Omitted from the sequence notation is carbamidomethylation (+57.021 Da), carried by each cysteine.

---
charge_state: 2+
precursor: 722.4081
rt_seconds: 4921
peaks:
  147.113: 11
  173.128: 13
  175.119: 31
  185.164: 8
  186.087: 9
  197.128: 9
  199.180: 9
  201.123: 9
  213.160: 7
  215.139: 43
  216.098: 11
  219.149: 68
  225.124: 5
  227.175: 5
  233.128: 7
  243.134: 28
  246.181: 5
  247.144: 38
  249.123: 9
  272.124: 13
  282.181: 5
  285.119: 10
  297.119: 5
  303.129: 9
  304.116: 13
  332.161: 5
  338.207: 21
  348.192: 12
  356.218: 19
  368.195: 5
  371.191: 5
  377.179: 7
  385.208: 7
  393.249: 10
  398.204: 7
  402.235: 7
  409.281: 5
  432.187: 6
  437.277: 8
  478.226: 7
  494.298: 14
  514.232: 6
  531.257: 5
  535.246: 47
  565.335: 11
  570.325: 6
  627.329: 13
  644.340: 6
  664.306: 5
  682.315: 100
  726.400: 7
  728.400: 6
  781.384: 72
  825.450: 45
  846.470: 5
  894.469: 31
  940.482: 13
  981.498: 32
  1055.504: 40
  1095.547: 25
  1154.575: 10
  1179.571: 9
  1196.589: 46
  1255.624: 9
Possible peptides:
#1 ILEEILVENFPK (0.45)
#2 ILEEIIVENFPK (0.45)
Measured neutral mass: 1442.802 Da
Matched peaks (top candidate): y1 147.113, y7 846.470, b2 227.175, b3 356.218, b3-H2O 338.207, a2 199.180
Looks chimeric with: VFTNSLVFGTSDR (2+, m/z 721.87): y1 175.119, b2 247.144, b3 348.192, y3 377.179, y4 478.226, y5 535.246, y6 682.315, y7 781.384, y8 894.469, y9 981.498, y10 1095.547, y11 1196.589

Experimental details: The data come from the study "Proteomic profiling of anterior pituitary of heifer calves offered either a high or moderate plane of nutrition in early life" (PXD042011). Material from Bos taurus was analysed. Recorded for this sample: material: anterior pituitary; time: 21 weeks of age. The proteins had been digested by trypsin. Note that the data were acquired on Q Exactive HF with HCD fragmentation.